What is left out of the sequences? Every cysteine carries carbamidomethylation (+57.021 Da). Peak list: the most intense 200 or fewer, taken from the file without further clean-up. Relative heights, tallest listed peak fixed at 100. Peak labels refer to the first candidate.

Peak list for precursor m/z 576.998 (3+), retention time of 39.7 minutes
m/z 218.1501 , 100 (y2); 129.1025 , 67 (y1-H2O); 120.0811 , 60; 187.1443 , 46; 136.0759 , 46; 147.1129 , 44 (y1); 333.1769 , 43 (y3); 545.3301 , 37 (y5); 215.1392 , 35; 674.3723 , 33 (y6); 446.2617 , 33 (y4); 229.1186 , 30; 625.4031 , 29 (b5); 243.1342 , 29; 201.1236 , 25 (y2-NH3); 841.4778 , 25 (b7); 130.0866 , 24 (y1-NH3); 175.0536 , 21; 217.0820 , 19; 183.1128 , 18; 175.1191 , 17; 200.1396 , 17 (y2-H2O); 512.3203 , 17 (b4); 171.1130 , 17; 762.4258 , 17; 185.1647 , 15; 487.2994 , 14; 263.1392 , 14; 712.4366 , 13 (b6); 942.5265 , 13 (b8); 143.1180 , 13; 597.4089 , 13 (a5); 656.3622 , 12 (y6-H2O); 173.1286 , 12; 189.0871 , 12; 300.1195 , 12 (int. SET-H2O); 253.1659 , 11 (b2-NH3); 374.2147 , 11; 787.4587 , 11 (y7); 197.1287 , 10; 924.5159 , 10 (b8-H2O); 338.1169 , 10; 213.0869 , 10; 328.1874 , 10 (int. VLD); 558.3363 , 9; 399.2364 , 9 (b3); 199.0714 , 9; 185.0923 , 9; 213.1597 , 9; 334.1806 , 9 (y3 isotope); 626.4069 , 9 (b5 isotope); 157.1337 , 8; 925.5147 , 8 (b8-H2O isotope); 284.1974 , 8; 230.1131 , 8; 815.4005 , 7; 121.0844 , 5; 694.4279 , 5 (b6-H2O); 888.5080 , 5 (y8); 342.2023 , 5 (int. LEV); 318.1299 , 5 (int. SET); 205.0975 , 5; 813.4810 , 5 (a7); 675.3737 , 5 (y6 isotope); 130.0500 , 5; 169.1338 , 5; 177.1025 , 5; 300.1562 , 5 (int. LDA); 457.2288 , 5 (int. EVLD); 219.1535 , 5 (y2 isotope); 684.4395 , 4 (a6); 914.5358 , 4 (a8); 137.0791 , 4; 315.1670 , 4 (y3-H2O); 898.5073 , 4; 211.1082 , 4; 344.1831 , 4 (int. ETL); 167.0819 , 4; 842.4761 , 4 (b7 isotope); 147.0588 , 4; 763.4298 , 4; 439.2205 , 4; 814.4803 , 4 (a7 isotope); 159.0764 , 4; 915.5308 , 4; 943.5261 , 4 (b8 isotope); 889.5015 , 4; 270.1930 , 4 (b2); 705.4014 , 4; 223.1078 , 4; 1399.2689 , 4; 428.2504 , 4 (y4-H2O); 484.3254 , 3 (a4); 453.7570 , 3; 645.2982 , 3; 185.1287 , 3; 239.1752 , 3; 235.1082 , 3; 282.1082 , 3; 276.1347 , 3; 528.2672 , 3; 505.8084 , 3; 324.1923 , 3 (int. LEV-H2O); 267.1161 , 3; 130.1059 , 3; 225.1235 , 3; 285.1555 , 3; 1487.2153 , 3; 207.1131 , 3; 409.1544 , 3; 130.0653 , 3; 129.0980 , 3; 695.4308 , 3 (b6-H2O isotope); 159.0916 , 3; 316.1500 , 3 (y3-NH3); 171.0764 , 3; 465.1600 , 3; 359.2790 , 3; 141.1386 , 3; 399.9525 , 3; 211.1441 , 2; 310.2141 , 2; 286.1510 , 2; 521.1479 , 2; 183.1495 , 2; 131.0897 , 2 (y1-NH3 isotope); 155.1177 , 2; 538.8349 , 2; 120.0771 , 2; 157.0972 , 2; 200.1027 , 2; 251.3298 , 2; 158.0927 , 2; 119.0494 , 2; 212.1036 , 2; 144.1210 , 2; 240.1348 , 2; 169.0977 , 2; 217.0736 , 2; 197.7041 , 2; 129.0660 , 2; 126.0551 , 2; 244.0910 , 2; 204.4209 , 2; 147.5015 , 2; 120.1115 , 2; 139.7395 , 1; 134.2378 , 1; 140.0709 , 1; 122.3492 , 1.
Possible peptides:
1. LRELLSETLEVLDAK | 0.99
PTMs: none | Chemical formula: C76H133N19O26 | Intensity explained: 49% | Backbone bonds with an ion: 13 of 14 | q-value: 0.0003 | From protein: Phosphoenolpyruvate carboxylase (ppc, A0AAW4BCB9) | Position in protein: 318-332 | Species: Vibrio anguillarum

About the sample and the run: The analysed material came from Vibrio anguillarum. The study examines how the fish pathogen Vibrio anguillarum adapts its proteome to conditions mimicking vibriosis: growth phase, oxidative stress, iron limitation and exposure to salmon serum (complement). Cell pellets and secretomes were profiled by label-free proteomics. Digested with trypsin. For these measurements the instrument was Q Exactive and fragmentation was done by HCD.